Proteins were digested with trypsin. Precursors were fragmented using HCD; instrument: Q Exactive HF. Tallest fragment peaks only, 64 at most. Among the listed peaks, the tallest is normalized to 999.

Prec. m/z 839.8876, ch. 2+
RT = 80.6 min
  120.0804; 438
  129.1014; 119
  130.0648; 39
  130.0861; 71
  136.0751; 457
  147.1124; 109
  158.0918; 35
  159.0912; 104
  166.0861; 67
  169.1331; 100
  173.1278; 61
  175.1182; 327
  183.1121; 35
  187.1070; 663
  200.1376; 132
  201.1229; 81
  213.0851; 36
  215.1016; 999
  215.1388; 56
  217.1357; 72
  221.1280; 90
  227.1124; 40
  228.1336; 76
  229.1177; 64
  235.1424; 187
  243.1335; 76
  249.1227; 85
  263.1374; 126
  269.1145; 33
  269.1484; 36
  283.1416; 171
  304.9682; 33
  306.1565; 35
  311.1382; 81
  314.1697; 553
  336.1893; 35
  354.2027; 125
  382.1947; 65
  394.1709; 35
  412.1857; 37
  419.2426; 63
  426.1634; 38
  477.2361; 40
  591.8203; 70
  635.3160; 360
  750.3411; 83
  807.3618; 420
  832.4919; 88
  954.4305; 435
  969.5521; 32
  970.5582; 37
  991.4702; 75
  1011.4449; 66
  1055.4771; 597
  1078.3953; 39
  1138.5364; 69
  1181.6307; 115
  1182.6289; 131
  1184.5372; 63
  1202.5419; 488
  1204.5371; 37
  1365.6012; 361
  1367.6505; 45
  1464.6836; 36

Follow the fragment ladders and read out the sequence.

Neutral precursor mass: 1677.761 Da, from m/z 839.8876 at charge 2+.

Beginning at water plus a proton (19.018), read the y ions from the C-terminus:
y1 175.1182: +156.1004 = R
y2 306.1565: +131.0383 = M
y3 419.2426: +113.0861 = L/I
y5 635.3160: +216.0734 = a gap consistent with D + T, or E + S
y6 750.3411: +115.0251 = D
y7 807.3618: +57.0207 = G
y8 954.4305: +147.0687 = F
y9 1055.4771: +101.0466 = T
y10 1202.5419: +147.0648 = F
y11 1365.6012: +163.0593 = Y
y12 1464.6836: +99.0824 = V
Mass difference, last y ion to MH+: 214.08 = a gap consistent with D + V

Stepping through the b ions from the N-terminus, beginning from a proton (1.007):
b2 215.1016: +214.0943 = a gap consistent with D + V
b3 314.1697: +99.0681 = V
b4 477.2361: +163.0664 = Y

What the steps support is <214.0943>VYFTFGD<216.0734>LMR; they leave the rest open. I and L are not distinguished.

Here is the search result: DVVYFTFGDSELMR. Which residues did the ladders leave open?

DV weighs 214.095, for the gap of 214.0943.
SE weighs 216.075, for the gap of 216.0734.
The whole peptide comes to 1677.771 Da, against 1677.761 measured.

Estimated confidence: 99%
Peak annotations: {"215.1016": "b2+", "187.1070": "a2+", "1055.4771": "y9+", "314.1697": "b3+", "1202.5419": "y10+", "136.0751": "imm(Y)", "120.0804": "imm(F)", "954.4305": "y8+", "807.3618": "y7+", "1365.6012": "y11+", "635.3160": "y5+", "175.1182": "y1+", "235.1424": "VY-CO internal", "283.1416": "YF-CO internal", "263.1374": "VY internal", "221.1280": "FT-CO internal", "249.1227": "FT internal", "750.3411": "y6+", "311.1382": "YF internal", "243.1335": "EL internal", "1184.5372": "y10-H2O+", "419.2426": "y3+", "215.1388": "EL-CO internal", "477.2361": "b4+", "412.1857": "YFT internal", "1464.6836": "y12+", "306.1565": "y2+", "158.0918": "y1-NH3+", "394.1709": "YFT-H2O internal"}